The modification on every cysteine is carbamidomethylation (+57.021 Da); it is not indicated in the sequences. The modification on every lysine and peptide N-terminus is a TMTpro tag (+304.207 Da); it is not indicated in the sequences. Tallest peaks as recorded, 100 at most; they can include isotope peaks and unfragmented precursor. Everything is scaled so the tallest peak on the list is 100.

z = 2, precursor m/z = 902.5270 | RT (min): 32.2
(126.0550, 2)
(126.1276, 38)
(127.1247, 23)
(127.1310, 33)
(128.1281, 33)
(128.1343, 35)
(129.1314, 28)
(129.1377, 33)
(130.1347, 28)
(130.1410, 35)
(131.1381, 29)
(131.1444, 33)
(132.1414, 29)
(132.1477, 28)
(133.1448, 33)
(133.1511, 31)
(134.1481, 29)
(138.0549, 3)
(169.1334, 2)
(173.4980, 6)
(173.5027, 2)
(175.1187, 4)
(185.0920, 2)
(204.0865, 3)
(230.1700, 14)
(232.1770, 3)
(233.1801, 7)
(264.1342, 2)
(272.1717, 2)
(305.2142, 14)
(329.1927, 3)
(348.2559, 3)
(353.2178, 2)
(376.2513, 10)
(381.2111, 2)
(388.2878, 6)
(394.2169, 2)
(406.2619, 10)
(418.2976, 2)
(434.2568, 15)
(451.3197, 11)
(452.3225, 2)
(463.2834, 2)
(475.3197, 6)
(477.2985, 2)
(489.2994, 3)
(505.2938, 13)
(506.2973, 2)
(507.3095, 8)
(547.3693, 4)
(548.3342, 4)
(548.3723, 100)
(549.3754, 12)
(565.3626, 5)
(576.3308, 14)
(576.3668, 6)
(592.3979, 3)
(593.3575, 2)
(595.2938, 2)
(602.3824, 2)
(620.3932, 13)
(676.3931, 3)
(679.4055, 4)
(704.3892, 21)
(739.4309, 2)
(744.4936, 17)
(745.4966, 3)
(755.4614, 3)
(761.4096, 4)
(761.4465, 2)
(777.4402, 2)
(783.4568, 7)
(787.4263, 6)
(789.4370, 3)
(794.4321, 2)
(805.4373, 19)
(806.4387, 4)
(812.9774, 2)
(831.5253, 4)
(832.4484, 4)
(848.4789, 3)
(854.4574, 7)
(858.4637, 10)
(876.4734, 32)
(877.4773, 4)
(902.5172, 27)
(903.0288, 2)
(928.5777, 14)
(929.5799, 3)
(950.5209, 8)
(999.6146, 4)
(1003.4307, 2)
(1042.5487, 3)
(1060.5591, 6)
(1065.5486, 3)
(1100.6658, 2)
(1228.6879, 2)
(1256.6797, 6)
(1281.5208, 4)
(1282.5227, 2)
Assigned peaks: 126.13 is reporter ion; 127.12 is reporter ion; 127.13 is reporter ion; 128.13 is reporter ion; 128.13 is reporter ion; 129.13 is reporter ion; 129.14 is reporter ion; 130.13 is reporter ion; 130.14 is reporter ion; 131.14 is reporter ion; 131.14 is reporter ion; 132.14 is reporter ion; 132.15 is reporter ion; 133.14 is reporter ion; 133.15 is reporter ion; 134.15 is reporter ion; 185.09 is int PS; 305.21 is cleaved tag; 381.21 is int PSPV; 406.26 is a1+; 434.26 is b1+; 451.32 is y1+; 452.32 is y1+ isotope; 477.30 is a2+; 505.29 is b2+; 506.30 is b2+ isotope; 548.33 is a3+; 548.37 is y2+; 549.38 is y2+ isotope; 576.33 is b3+; 676.39 is a4+; 704.39 is b4+; 744.49 is y4+; 745.50 is y4+ isotope; 777.44 is a5+; 787.43 is b5-H2O+; 805.44 is b5+; 806.44 is b5+ isotope; 831.53 is y5+; 848.48 is a6+; 858.46 is b6-H2O+; 876.47 is b6+; 877.48 is b6+ isotope; 928.58 is y6+; 929.58 is y6+ isotope; 999.61 is y7+; 1042.55 is b8-H2O+; 1060.56 is b8+; 1100.67 is y8+; 1228.69 is a10+; 1256.68 is b10+
Likeliest peptide: EAAQTAPSPVPK, probability 99%
Modifications: only the fixed ones; Calculated mass: 1803.0387 Da; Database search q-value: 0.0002; Taxon: Rattus norvegicus; Observed mass: 1803.039 Da; Order not fixed by the main ion series: P9-V10

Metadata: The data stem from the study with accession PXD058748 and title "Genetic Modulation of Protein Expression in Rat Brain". Organism(s): Rattus norvegicus. Recorded for this sample: material: whole brain. The digesting enzyme was trypsin. Instrument used: Orbitrap Fusion. Fragmentation used: HCD.